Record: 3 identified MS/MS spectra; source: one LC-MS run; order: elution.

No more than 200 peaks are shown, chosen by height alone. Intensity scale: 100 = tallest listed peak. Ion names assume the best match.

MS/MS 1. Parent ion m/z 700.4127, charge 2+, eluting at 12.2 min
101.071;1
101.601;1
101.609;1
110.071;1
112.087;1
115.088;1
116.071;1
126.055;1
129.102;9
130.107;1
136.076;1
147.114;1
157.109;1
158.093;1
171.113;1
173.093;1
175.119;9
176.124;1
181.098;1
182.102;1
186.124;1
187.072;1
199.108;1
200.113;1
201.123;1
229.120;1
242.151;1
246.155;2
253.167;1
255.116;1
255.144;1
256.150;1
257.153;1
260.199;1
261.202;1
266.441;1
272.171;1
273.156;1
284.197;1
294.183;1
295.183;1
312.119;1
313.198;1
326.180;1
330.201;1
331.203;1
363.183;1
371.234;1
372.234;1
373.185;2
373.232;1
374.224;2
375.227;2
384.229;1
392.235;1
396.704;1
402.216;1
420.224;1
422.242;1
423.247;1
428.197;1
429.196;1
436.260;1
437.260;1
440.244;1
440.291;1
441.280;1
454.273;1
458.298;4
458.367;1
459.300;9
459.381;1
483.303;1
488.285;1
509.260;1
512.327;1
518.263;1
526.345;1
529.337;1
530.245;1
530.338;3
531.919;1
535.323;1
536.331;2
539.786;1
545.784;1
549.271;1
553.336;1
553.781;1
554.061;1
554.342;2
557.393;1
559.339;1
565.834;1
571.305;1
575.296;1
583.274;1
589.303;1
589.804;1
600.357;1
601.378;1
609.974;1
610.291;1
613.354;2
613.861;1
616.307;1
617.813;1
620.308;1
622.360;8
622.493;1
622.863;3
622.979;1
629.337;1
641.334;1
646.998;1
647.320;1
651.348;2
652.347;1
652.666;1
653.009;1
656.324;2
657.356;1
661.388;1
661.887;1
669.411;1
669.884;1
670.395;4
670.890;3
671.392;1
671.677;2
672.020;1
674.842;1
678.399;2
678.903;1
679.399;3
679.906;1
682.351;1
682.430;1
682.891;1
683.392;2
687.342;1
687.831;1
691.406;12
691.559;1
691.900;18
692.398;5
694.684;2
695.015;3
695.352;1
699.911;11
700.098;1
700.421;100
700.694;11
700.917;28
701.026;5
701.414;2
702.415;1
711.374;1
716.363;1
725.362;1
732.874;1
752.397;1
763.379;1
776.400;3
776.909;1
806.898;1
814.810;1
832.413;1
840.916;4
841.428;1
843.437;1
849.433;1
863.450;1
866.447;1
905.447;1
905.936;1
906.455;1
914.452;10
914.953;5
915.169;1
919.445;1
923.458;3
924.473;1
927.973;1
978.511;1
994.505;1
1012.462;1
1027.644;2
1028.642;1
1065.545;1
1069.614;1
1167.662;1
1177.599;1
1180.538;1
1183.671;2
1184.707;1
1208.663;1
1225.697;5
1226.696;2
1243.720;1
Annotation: 112.087 (immonium R-NH3); 157.109 (y1-H2O); 158.093 (y1-NH3); 175.119 (y1); 176.124 (y1 M+1); 373.185 (b3); 392.235 (y6-NH3++); 557.393 (y4); 600.357 (b5); 613.354 (b10++); 613.861 (b10++ M+1); 622.360 (y10++); 622.863 (y10++ M+1); 669.411 (y5-NH3); 691.406 (precursor-H2O++); 691.900 (precursor-NH3++); 692.398 (precursor-NH3++ M+1); 843.437 (b7); 1027.644 (y8); 1028.642 (y8 M+1); 1069.614 (b9); 1208.663 (b10-NH3); 1225.697 (b10); 1226.696 (b10 M+1); 1243.720 (y10)
Best candidate: RTDKVNELLRR (good)
Modified residues: none; Share of listed intensity explained: 18%; From protein: Ribosome-binding factor A (rbfA, B2UQQ2); Organism: Akkermansia muciniphila

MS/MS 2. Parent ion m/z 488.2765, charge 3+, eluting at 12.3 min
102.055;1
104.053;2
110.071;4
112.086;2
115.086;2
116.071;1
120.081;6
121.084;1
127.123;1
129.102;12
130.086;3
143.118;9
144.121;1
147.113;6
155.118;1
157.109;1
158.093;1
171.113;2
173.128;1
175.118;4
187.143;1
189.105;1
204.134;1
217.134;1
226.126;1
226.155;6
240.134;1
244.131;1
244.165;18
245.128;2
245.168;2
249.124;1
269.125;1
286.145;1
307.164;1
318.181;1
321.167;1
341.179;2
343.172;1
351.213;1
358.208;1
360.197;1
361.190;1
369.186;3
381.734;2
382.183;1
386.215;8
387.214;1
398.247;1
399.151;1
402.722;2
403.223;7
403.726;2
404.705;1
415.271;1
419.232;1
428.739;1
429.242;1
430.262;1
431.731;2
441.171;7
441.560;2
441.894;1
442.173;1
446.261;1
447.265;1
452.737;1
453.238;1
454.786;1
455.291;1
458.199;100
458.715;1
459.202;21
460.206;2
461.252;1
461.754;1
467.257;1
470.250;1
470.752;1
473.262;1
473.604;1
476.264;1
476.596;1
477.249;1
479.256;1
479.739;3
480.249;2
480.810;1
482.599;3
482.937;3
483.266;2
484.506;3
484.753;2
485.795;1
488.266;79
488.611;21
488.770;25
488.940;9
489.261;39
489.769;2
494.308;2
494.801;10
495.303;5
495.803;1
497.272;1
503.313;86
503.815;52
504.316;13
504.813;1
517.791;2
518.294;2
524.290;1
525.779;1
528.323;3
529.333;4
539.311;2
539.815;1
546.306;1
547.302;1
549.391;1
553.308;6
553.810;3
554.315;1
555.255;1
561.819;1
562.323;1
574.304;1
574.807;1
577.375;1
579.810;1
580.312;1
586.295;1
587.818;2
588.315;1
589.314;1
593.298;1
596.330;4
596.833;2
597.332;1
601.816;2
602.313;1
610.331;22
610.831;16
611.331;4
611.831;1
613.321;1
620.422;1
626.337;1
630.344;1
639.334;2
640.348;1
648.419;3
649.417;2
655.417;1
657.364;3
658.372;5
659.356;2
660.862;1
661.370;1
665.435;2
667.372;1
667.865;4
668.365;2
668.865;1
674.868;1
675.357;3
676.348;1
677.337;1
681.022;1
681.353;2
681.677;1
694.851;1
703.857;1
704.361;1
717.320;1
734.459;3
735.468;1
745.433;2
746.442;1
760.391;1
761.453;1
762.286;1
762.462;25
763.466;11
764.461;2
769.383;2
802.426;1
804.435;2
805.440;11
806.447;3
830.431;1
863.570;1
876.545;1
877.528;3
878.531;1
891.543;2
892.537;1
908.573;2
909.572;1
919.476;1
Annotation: 102.055 (immonium E); 112.086 (immonium R-NH3); 129.102 (y1-H2O); 130.086 (y1-NH3); 147.113 (y1); 226.155 (y2-H2O); 244.165 (y2); 245.168 (y2 M+1); 269.125 (b2-NH3); 341.179 (y3-NH3); 343.172 (b3); 351.213 (internal PPR); 358.208 (y3); 399.151 (internal EGDP); 404.705 (b7++); 429.242 (y4); 441.171 (b4-NH3); 442.173 (b4-NH3 M+1); 452.737 (b8-NH3++); 453.238 (b8-NH3++ M+1); 454.786 (y8++); 455.291 (y8++ M+1); 458.199 (b4); 459.202 (b4 M+1); 460.206 (b4 M+2); 461.252 (b8++); 461.754 (b8++ M+1); 482.599 (precursor-NH3+++); 482.937 (precursor-NH3+++ M+1); 494.801 (y9-NH3++); 495.303 (y9-NH3++ M+1); 495.803 (y9-NH3++ M+2); 503.313 (y9++); 503.815 (y9++ M+1); 504.316 (y9++ M+2); 517.791 (b9++); 518.294 (b9++ M+1); 553.308 (b10++); 553.810 (b10++ M+1); 554.315 (b10++ M+2); 555.255 (b5); 601.816 (b11-NH3++); 602.313 (b11-NH3++ M+1); 610.331 (b11++); 610.831 (b11++ M+1); 611.331 (b11++ M+2); 611.831 (b11++ M+3); 648.419 (internal PPRLIA); 649.417 (internal PPRLIA M+1); 655.417 (y6); 891.543 (y8-NH3); 908.573 (y8); 909.572 (y8 M+1)
Best candidate: REGDPPRLIANPK (firm)
Modified residues: none; Share of listed intensity explained: 50%; From protein: UDP-glucose 4-epimerase (Amuc_1125, B2UR66); Organism: Akkermansia muciniphila
Probable second peptide in the scan: GIFEGRPAK [z=2] - 171.113 (b2); 318.181 (b3); 528.323 (y5); 657.364 (y6); 804.435 (y7)

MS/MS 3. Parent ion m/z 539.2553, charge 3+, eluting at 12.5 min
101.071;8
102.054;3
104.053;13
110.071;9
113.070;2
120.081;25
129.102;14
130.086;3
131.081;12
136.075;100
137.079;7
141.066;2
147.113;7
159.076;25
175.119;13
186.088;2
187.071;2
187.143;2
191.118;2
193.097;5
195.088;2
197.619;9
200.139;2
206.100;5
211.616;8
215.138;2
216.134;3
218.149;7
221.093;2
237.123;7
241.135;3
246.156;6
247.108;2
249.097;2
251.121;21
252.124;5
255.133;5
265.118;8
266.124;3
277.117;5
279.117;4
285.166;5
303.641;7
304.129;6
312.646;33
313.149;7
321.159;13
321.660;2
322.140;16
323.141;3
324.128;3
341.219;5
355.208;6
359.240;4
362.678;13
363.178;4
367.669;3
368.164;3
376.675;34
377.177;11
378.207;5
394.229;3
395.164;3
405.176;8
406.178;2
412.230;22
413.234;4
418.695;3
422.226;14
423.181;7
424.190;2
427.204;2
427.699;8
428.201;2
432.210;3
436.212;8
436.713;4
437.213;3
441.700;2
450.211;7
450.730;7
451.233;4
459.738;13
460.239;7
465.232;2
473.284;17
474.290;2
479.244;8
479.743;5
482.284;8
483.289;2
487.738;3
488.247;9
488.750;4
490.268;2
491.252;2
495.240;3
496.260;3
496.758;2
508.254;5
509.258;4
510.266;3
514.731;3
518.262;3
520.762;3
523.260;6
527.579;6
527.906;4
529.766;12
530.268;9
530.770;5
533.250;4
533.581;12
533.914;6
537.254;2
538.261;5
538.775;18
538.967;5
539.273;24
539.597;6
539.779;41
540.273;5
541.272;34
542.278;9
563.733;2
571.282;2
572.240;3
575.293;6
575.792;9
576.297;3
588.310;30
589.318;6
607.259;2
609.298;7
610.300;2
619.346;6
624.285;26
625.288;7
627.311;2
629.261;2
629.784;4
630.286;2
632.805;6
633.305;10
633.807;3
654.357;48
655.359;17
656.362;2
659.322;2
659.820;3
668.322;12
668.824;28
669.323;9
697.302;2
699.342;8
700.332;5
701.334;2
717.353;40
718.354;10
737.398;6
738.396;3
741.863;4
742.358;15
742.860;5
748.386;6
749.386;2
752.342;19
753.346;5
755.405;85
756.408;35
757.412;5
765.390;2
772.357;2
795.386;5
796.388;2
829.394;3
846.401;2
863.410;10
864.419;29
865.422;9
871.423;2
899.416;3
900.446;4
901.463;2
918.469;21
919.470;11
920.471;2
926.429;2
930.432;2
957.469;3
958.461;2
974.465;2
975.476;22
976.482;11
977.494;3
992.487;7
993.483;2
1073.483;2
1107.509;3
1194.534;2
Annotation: 101.071 (immonium Q); 102.054 (immonium E); 110.071 (immonium H); 120.081 (immonium F); 175.119 (y1); 211.616 (b3++); 246.156 (y2); 255.133 (b4++); 285.166 (b2); 303.641 (b5-H2O++); 304.129 (b5-NH3++); 312.646 (b5++); 313.149 (b5++ M+1); 359.240 (y3); 367.669 (b6-H2O++); 368.164 (b6-NH3++); 376.675 (b6++); 377.177 (b6++ M+1); 394.229 (a3); 405.176 (internal QFE); 406.178 (internal QFE M+1); 422.226 (b3); 441.700 (b7-NH3++); 450.211 (b7++); 473.284 (y4); 474.290 (y4 M+1); 487.738 (y8-H2O++); 491.252 (b4-H2O); 514.731 (b8++); 533.250 (precursor-H2O+++); 533.581 (precursor-NH3+++); 533.914 (precursor-NH3+++ M+1); 563.733 (b9-NH3++); 571.282 (y5-NH3); 572.240 (b9++); 588.310 (y5); 589.318 (y5 M+1); 607.259 (b5-NH3); 624.285 (b5); 625.288 (b5 M+1); 629.261 (b10++); 699.342 (y6-H2O); 700.332 (y6-NH3); 701.334 (y6-NH3 M+1); 717.353 (y6); 718.354 (y6 M+1); 752.342 (b6); 753.346 (b6 M+1); 864.419 (y7); 865.422 (y7 M+1); 899.416 (b7); 974.465 (y8-H2O); 992.487 (y8); 993.483 (y8 M+1); 1107.509 (y9); 1194.534 (y10)
Best candidate: RQHSDQFEDNLAR (firm)
Modified residues: none; Share of listed intensity explained: 30%; From protein: 3'-5' exonuclease (Amuc_0573, B2UPD3); Organism: Akkermansia muciniphila

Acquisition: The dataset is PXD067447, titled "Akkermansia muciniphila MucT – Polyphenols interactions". The sample was prepared from Akkermansia muciniphila ATCC BAA-835. Sample conditions: strain: MucT (ATCC BAA-835); material: cells; medium: basal medium; treatment: vehicle control; time: 21 h. For digestion, trypsin was used. Mass spectrometer Orbitrap Exploris 480, fragmentation HCD.